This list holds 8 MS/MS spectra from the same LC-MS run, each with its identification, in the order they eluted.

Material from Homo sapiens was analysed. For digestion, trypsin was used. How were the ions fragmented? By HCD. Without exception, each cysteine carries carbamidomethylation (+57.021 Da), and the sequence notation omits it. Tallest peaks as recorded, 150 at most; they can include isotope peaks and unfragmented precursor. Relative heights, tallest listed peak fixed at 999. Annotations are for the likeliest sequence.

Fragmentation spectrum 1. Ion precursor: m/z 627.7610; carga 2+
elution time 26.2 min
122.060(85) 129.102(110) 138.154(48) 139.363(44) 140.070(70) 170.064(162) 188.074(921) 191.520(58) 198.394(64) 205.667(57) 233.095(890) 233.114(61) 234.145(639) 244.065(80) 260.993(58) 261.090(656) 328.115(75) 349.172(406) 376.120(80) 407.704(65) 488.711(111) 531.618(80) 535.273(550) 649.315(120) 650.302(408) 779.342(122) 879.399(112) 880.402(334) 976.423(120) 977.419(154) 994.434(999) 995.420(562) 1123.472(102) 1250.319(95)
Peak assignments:
129.102 y1-18
233.095 a2
234.145 y2
261.090 b2
349.172 y3
488.711 y9-18^2
535.273 y5
650.302 y6
779.342 y7
976.423 y9-18
994.434 y9
1123.472 y10
Top hit: MENTEN[Deamidated]SVDSK (near certain)
Modified residues: deamidation on N6
Monoisotopic mass: 1253.5082 Da
Protein: Caspase-3 (CASP3, P42574)
Species: Homo sapiens
Order not shown by the fragments: N3-T4, S7-V8, S10-K11

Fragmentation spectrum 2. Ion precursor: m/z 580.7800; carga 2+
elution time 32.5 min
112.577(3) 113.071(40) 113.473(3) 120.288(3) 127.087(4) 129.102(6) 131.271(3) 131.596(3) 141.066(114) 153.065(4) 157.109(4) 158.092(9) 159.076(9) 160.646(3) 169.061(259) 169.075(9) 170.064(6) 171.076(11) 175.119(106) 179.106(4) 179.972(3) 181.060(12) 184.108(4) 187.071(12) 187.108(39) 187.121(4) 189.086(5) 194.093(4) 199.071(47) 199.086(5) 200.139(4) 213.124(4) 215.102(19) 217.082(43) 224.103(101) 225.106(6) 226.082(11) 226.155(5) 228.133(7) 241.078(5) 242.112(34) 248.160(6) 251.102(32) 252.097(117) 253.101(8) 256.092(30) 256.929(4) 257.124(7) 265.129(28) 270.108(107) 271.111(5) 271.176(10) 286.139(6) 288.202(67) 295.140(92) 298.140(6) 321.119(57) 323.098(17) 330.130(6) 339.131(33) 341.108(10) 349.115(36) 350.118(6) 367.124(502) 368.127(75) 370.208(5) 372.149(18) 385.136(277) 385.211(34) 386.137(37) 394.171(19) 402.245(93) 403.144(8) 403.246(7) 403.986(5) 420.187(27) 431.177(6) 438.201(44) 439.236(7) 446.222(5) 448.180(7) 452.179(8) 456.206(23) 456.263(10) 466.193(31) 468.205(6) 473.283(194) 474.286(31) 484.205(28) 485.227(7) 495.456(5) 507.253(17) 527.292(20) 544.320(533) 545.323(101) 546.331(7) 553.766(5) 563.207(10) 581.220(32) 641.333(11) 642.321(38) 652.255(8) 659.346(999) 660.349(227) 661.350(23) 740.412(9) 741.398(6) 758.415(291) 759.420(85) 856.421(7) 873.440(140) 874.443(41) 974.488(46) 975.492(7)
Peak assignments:
157.109 y1-18
158.092 y1-17
159.076 a2
169.061 b2-18
170.064 b2-18+i
175.119 y1
187.071 b2
187.108 int(DV-28)
189.086 int(TD-28)
199.071 int(TD-18)
200.139 int(NL-28)
215.102 int(DV)
217.082 int(TD)
228.133 int(NL)
257.124 int(AAN)
270.108 b3-18
271.111 b3-18+i
271.176 y2-17
286.139 int(VDA)
288.202 y2
330.130 int(DVD)
370.208 int(AANL)
372.149 int(DAAN)
385.136 b4-18
386.137 b4-18+i
402.245 y3
403.144 b4
403.246 y3+i
431.177 int(TDVD)
473.283 y4
474.286 y4+i
484.205 b5-18
507.253 y10-18^2
527.292 y5-17
544.320 y5
545.323 y5+i
546.331 y5+2i
641.333 y6-18
642.321 y6-17
659.346 y6
660.349 y6+i
661.350 y6+2i
758.415 y7
759.420 y7+i
856.421 y8-17
873.440 y8
874.443 y8+i
974.488 y9
975.492 y9+i
Top hit: [Acetyl]-SGTDVDAANLR (near certain)
Modified residues: acetylation on the N-terminus
Monoisotopic mass: 1159.5469 Da
Protein: Caspase-3 (CASP3, P42574)
Species: Homo sapiens
Order not shown by the fragments: S1-G2

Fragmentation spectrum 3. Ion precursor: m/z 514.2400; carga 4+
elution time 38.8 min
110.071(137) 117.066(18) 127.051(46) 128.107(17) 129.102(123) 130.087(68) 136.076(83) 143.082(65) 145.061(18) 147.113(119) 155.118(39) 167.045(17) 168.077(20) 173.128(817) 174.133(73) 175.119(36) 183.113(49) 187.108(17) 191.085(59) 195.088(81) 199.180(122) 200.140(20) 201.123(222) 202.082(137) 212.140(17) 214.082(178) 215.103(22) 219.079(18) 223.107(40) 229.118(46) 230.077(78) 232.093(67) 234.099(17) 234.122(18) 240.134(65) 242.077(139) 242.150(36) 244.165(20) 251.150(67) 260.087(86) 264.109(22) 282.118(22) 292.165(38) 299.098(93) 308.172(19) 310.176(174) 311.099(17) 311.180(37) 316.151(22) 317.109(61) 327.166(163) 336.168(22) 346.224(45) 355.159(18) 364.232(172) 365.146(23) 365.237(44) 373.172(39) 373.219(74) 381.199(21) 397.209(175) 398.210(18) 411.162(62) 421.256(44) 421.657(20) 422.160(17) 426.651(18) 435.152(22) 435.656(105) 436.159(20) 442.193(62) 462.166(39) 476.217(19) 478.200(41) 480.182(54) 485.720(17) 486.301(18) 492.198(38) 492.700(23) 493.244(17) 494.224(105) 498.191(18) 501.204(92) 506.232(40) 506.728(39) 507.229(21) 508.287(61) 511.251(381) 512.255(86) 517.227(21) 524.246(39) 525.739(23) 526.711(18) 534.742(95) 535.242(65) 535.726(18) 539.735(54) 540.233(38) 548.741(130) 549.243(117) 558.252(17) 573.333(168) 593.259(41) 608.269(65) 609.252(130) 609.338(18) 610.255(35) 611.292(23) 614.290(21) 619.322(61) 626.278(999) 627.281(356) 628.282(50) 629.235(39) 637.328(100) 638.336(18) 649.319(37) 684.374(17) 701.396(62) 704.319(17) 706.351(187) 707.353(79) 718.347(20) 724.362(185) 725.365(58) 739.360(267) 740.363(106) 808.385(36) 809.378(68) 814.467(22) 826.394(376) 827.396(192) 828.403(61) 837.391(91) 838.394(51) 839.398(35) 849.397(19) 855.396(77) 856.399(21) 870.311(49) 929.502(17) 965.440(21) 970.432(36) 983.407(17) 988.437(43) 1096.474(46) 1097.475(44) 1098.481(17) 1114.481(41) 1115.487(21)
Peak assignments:
110.071 Imm-H
117.066 int(GS-28)
127.051 int(GS-18)
129.102 y1-18
130.087 y1-17
136.076 Imm-Y
145.061 int(GS)
147.113 y1
173.128 int(IS-28)
174.133 int(IS-28)+i
183.113 int(IS-18)
191.085 int(SM-28)
195.088 int(HG)
199.180 a2
201.123 int(IS)
202.082 int(NS)
219.079 int(SM)
229.118 int(LD)
230.077 int(DN)
242.077 int(DSG-18)
251.150 int(IH)
260.087 int(DSG)
264.109 int(HGS-18)
282.118 int(HGS)
292.165 y2-18
299.098 int(DNS-18)
308.172 int(IHG)
310.176 y2
311.180 y2+i
316.151 int(SLD)
317.109 int(DNS)
346.224 b3-18
364.232 b3
365.146 int(NSY)
365.237 b3+i
373.172 int(DSGI)
397.209 y3
398.210 y3+i
411.162 int(HGSE)
421.256 b4
435.152 int(SESM)
485.720 b9^2
493.244 y4-18
494.224 y4-17
508.287 b5
511.251 y4
512.255 y4+i
548.741 b11-18^2
549.243 b11-18^2+i
608.269 y5-18
609.252 y5-17
609.338 a6
610.255 y5-17+i
614.290 b12^2
619.322 b6-18
626.278 y5
627.281 y5+i
628.282 y5+2i
637.328 b6
638.336 b6+i
706.351 b7-18
707.353 b7-18+i
724.362 b7
725.365 b7+i
739.360 y6
740.363 y6+i
808.385 y7-18
826.394 y7
827.396 y7+i
828.403 y7+2i
837.391 b8-18
838.394 b8-18+i
839.398 b8-18+2i
855.396 b8
856.399 b8+i
970.432 b9
1096.474 b11-18
1097.475 b11-18+i
1098.481 b11-18+2i
1114.481 b11
1115.487 b11+i
Top hit: IIHGSESMDSGISLDNSYK via the M+1 peak (very likely)
Modified residues: none
Monoisotopic mass: 2051.9470 Da
Protein: Caspase-3 (CASP3, P42574)
Species: Homo sapiens
Order not shown by the fragments: I1-H3, S10-G11

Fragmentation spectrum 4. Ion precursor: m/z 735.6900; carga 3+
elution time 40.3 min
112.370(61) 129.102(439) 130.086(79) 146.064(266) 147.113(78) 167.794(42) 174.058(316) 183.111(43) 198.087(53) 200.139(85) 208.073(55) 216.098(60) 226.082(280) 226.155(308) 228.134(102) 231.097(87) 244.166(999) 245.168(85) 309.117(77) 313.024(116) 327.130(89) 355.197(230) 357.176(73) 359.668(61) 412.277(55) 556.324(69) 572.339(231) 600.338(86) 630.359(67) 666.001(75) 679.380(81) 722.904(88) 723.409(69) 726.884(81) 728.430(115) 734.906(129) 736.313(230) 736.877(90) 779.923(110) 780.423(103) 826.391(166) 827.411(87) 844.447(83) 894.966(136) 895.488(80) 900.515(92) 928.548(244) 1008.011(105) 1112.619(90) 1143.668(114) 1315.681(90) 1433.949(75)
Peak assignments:
129.102 y1-18
130.086 y1-17
146.064 a1
147.113 y1
174.058 b1
198.087 int(NT-18)
200.139 int(NL-28)
216.098 int(NT)
226.155 y2-18
228.134 int(NL)
231.097 int(TE)
244.166 y2
245.168 y2+i
355.197 y3-18
357.176 int(NLE)
572.339 y10^2
600.338 y5
722.904 y13^2
723.409 y13^2+i
728.430 y6
779.923 y14^2
780.423 y14^2+i
844.447 y15^2
894.966 y16^2
928.548 y8
1143.668 y10
Top hit: [Acetyl]-MENTENSVDSKSIKNLEPK (very likely)
Modified residues: acetylation on the N-terminus
Monoisotopic mass: 2204.0631 Da
Protein: Caspase-3 (CASP3, P42574)
Species: Homo sapiens
Order not shown by the fragments: E2-N3, S7-D9, S10-K11, S12-I13, N15-E17

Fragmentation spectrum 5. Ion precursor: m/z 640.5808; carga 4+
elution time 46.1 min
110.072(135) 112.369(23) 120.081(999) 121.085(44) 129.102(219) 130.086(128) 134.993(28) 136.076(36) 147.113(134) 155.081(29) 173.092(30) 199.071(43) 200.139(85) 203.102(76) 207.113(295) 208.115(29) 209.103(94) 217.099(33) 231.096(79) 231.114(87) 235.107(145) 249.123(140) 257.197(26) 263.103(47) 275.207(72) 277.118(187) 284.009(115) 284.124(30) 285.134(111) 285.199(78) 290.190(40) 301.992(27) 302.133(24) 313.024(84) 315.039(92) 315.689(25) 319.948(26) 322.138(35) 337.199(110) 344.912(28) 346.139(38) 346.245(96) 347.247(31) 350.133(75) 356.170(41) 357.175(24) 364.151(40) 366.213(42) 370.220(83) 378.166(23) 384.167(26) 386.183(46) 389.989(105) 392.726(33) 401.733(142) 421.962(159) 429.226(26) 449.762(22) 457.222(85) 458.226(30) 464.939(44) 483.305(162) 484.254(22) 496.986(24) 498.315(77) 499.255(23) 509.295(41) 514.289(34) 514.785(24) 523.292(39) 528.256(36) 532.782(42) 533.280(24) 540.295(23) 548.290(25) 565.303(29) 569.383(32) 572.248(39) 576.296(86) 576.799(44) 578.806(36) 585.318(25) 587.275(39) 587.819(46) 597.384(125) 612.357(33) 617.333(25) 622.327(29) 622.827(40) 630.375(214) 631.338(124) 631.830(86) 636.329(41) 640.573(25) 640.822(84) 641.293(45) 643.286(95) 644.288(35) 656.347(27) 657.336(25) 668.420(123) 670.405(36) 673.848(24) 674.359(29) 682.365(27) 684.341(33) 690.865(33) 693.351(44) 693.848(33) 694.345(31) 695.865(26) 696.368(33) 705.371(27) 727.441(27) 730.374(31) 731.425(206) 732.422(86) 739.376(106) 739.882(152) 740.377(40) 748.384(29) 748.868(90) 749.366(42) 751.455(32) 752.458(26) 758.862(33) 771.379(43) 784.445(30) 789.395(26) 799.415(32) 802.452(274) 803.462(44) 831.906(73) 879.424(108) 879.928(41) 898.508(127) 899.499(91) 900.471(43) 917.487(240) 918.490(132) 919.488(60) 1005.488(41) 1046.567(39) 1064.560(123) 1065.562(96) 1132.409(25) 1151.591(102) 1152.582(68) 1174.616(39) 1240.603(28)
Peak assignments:
110.072 Imm-H
120.081 Imm-F
121.085 Imm-F+i
129.102 y1-18
130.086 y1-17
147.113 y1
155.081 int(AT-18)
173.092 int(AT)
200.139 int(AK)
203.102 int(TE-28)
207.113 int(SF-28)
208.115 int(SF-28)+i
209.103 int(HA)
217.099 int(SF-18)
231.096 int(TE)
231.114 int(TF-18)
235.107 int(SF)
249.123 int(TF)
257.197 y2-18
263.103 int(FD)
275.207 y2
277.118 int(EF)
284.124 int(ATE-18)
285.134 int(FH)
290.190 b5-18^2
302.133 int(ATE)
315.689 y5^2
322.138 int(SFS)
337.199 int(HAK)
346.139 int(FES-18)
346.245 y3
347.247 y3+i
350.133 int(SFD)
356.170 int(FHA)
364.151 int(FES)
366.213 y6^2
370.220 b3
378.166 int(TEF)
386.183 int(TFH)
392.726 y7-18^2
401.733 y7^2
449.762 b8^2
457.222 int(ATFH)
458.226 int(ATFH)+i
483.305 y4
498.315 b4
499.255 b13^3
514.289 b9-18^2
523.292 b9^2
532.782 y9^2
533.280 y9^2+i
548.290 b14^3
576.296 y10^2
576.799 y10^2+i
578.806 b10-18^2
587.819 b10^2
597.384 b5
622.327 b11-18^2
622.827 b11-17^2
630.375 y5
631.338 b11^2
636.329 precursor-17^4
668.420 b6
684.341 y12-18^2
693.351 y12^2
693.848 y12^2+i
694.345 y12^2+2i
695.865 b12-18^2
696.368 b12-18^2+i
731.425 y6
732.422 y6+i
739.376 b13-18^2
739.882 b13-17^2
740.377 b13-17^2+i
748.384 b13^2
748.868 y13-18^2
749.366 y13-18^2+i
751.455 b7-18
752.458 b7-18+i
784.445 y7-18
802.452 y7
803.462 y7+i
879.424 b15^2
879.928 b15^2+i
898.508 b8
900.471 y8-17
917.487 y8
918.490 y8+i
919.488 y8+2i
1064.560 y9
1065.562 y9+i
1151.591 y10
1174.616 b10
Top hit: VNRKVATEFESFSFDATFHAKK (near certain)
Modified residues: none
Monoisotopic mass: 2558.2918 Da
Protein: Caspase-3 (CASP3, P42574)
Species: Homo sapiens
Order not shown by the fragments: V1-R3, T7-E8

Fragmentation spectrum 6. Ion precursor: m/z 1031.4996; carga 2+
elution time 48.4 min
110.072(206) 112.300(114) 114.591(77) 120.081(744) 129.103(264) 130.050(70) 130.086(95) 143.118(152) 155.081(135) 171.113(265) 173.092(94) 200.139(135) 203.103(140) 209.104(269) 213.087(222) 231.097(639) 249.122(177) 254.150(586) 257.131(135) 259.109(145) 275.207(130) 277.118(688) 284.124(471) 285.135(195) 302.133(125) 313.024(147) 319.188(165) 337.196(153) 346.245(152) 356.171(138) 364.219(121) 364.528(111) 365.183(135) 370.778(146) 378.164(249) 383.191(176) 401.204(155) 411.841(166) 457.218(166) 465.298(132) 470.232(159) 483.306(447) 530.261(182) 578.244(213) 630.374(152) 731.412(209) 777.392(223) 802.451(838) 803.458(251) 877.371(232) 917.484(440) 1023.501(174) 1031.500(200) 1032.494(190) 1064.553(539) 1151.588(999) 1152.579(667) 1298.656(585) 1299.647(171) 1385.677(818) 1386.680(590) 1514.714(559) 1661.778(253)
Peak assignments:
110.072 Imm-H
120.081 Imm-F
129.103 y1-18
130.086 y1-17
143.118 a2
155.081 int(AT-18)
171.113 b2
173.092 int(AT)
200.139 int(AK)
203.103 int(TE-28)
209.104 int(HA)
213.087 int(TE-18)
231.097 int(TE)
249.122 int(TF)
254.150 b3-18
259.109 int(EF-18)
275.207 y2
277.118 int(EF)
284.124 int(ATE-18)
285.135 int(FH)
302.133 int(ATE)
337.196 int(HAK)
346.245 y3
356.171 int(FHA)
378.164 int(TEF)
383.191 b4-18
401.204 b4
457.218 int(ATFH)
483.306 y4
530.261 b5-18
630.374 y5
731.412 y6
802.451 y7
803.458 y7+i
917.484 y8
1031.500 precursor^2
1064.553 y9
1151.588 y10
1298.656 y11
1385.677 y12
1386.680 y12+i
1514.714 y13
1661.778 y14
Top hit: VATEFESFSFDATFHAKK (near certain)
Modified residues: none
Monoisotopic mass: 2060.9844 Da
Protein: Caspase-3 (CASP3, P42574)
Species: Homo sapiens
Order not shown by the fragments: V1-A2, T3-E4

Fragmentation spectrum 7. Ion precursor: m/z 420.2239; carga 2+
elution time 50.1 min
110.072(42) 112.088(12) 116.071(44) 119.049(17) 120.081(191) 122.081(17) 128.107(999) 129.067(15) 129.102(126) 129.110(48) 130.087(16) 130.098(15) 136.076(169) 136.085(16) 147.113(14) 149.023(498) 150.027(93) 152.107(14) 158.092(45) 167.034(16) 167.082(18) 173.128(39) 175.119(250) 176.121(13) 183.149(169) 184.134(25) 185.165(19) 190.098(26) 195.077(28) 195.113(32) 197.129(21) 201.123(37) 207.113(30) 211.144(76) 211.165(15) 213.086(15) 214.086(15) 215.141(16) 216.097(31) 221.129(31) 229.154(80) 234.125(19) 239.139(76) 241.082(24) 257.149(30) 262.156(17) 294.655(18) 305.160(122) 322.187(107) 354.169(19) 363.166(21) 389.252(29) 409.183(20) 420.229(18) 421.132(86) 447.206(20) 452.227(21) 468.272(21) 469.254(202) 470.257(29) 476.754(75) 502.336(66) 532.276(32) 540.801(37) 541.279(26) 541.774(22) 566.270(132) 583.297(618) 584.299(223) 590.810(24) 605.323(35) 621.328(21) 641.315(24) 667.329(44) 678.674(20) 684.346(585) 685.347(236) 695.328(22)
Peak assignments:
112.088 Imm-R-17
120.081 Imm-F
128.107 a1
129.110 a1+i
158.092 y1-17
175.119 y1
176.121 y1+i
216.097 int(TN)
229.154 a2
239.139 b2-18
257.149 b2
305.160 y2-17
322.187 y2
354.169 b3-17
363.166 int(TNF)
409.183 int(NFF)
452.227 y3-17
469.254 y3
470.257 y3+i
566.270 y4-17
583.297 y4
584.299 y4+i
684.346 y5
685.347 y5+i
Top hit: [Acetyl]-ITNFFR (near certain)
Modified residues: acetylation on the N-terminus
Monoisotopic mass: 838.4337 Da
Protein: Caspase-3 (CASP3, P42574)
Species: Homo sapiens
Order not shown by the fragments: none

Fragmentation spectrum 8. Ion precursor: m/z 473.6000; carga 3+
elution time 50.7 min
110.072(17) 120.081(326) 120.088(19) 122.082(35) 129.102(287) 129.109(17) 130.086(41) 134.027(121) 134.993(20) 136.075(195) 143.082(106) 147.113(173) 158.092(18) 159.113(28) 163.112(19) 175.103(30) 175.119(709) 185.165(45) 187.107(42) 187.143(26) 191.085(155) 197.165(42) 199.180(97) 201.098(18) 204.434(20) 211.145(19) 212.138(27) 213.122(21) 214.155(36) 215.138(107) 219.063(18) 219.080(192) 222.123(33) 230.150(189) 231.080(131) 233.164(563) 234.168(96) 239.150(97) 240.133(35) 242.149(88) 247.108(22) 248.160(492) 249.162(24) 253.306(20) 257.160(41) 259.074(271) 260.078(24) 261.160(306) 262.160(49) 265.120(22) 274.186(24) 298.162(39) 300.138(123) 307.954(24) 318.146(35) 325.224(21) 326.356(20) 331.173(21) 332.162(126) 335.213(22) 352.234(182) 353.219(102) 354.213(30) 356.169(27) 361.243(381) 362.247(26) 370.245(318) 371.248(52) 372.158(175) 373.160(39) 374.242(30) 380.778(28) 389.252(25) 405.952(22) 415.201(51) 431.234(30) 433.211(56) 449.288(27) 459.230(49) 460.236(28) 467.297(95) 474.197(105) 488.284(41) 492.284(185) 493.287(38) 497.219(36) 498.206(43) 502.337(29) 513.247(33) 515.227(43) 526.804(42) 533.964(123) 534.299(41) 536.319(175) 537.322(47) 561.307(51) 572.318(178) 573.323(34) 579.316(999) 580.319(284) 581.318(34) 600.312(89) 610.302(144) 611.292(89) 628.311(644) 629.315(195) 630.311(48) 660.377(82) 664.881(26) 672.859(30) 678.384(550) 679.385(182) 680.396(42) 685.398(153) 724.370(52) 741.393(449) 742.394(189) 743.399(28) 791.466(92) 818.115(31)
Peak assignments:
120.081 b2-18^2
129.102 y1-18
130.086 y1-17
147.113 y1
159.113 int(VS-28)
187.107 int(VS)
187.143 int(LT-28)
191.085 int(SM-28)
211.145 int(IP)
214.155 int(QI-28)
215.138 int(LT)
219.080 int(SM)
230.150 y2-18
239.150 b2-18
240.133 b2-17
242.149 int(QI)
248.160 y2
249.162 y2+i
257.160 b2
300.138 int(VSM-18)
318.146 int(VSM)
332.162 int(SML)
352.234 b3-18
353.219 b3-17
361.243 y3
362.247 y3+i
370.245 b3
371.248 b3+i
431.234 int(IVSM)
433.211 int(SMLT)
449.288 b4-18
467.297 b4
492.284 y4
493.287 y4+i
561.307 y5-18
572.318 y10-18^2
579.316 y5
580.319 y5+i
581.318 y5+2i
610.302 b5-17
660.377 y6-18
678.384 y6
679.385 y6+i
791.466 y7
Top hit: KQIPCIVSMLTK via the M+1 peak (very likely)
Modified residues: only the fixed ones
Monoisotopic mass: 1416.7833 Da
Protein: Caspase-3 (CASP3, P42574)
Species: Homo sapiens
Order not shown by the fragments: K1-Q2